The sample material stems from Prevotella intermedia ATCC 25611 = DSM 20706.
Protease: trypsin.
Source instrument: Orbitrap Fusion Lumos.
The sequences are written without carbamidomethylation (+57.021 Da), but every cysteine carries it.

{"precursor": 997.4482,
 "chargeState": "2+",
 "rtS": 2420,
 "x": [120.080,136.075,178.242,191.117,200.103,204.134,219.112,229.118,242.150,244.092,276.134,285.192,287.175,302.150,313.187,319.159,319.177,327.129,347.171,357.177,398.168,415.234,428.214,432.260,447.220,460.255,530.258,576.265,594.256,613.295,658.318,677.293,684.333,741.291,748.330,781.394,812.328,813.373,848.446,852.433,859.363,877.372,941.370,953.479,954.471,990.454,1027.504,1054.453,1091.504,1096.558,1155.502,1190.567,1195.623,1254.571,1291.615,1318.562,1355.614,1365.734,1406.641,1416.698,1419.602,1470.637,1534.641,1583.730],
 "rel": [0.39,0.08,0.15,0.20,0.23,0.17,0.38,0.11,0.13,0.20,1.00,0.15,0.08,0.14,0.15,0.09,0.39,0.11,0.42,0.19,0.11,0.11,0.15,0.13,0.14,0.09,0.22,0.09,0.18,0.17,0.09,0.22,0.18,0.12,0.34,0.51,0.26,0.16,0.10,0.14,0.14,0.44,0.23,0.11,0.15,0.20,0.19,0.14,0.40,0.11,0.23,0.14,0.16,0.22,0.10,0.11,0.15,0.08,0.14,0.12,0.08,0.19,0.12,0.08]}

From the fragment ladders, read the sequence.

A precursor at m/z 997.4482 with charge 2+ means a neutral mass of 1992.882 Da.

y-ion series, C-terminus onward, starting at 19.018 (water plus a proton):
y2 204.134: +185.116 = a gap consistent with G + K
y3 319.159: +115.025 = D
y4 447.220: +128.061 = Q
y5 594.256: +147.036 = M(+15.99)
y6 741.291: +147.035 = M(+15.99)
y7 812.328: +71.037 = A
y8 941.370: +129.042 = E
y9 1054.453: +113.083 = L/I
y10 1155.502: +101.049 = T
y11 1318.562: +163.060 = Y
y12 1419.602: +101.040 = T
y13 1534.641: +115.039 = D
Going from the last y ion to the whole peptide (MH+): 459.25 = an open gap

b series, N-terminal end first, starting from the mass of a proton (1.007):
b2 219.112: +218.105 = a gap consistent with A + F
b3 276.134: +57.022 = G
b4 347.171: +71.037 = A
b5 460.255: +113.084 = L/I

Sequence with mass gaps: [218.105 Da]GALDTYTLEAM(+15.99)M(+15.99)QD[185.116 Da]. Read L as L or I.

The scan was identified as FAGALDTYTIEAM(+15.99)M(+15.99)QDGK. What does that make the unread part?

The gap of 218.105 is FA, calculated 218.106.
The gap of 185.116 is GK, calculated 185.116.
The peptide's calculated mass is 1992.881 Da.

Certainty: very strong, 99%
Peak labels:
  120.080 imm. F
  136.075 imm. Y
  191.117 a2
  200.103 internal AGA
  204.134 y2
  219.112 b2
  242.150 internal GAL
  276.134 b3
  313.187 internal AGAL
  319.159 y3
  319.177 a4
  347.171 b4
  357.177 internal GALD
  432.260 a5
  447.220 y4
  460.255 b5
  530.258 y5-64
  594.256 y5
  658.318 b7-18
  677.293 y6-64
  741.291 y6
  748.330 y7-64
  812.328 y7
  877.372 y8-64
  941.370 y8
  990.454 y9-64
  1054.453 y9
  1091.504 y10-64
  1155.502 y10
  1254.571 y11-64
  1318.562 y11
  1355.614 y12-64
  1419.602 y12
  1470.637 y13-64
  1534.641 y13
  1583.730 y14-64